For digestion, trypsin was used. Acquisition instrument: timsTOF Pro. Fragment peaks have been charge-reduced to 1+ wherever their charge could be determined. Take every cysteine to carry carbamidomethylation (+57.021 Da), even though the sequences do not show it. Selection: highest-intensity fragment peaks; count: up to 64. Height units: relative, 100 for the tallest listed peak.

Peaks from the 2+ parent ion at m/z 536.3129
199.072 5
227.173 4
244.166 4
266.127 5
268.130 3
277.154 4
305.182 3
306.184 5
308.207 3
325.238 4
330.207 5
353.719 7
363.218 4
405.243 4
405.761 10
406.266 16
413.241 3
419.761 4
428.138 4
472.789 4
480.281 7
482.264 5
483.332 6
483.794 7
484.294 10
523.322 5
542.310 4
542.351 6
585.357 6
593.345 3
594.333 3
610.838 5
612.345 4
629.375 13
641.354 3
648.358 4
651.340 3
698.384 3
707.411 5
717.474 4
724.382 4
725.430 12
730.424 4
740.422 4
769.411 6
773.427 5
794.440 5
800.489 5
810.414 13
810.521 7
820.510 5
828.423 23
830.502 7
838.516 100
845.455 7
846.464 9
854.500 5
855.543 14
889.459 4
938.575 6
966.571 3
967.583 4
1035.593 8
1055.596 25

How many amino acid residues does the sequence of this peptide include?
8 amino acid residues.

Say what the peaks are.
838.516: b6; 828.423: y6-17; 725.430: b5; 483.794: b7(2+); 810.521: a6; 845.455: y6; 938.575: a7; 820.510: b6-18; 707.411: b5-18; 363.218: b5(2+); 227.173: b2; 419.761: b6(2+); 612.345: int IFHK[hydroxyisobutyryl]; 698.384: y5; 966.571: b7

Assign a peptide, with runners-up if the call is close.
LIFHK[hydroxyisobutyryl]IQS [high, 90%]

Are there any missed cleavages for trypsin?
No, none.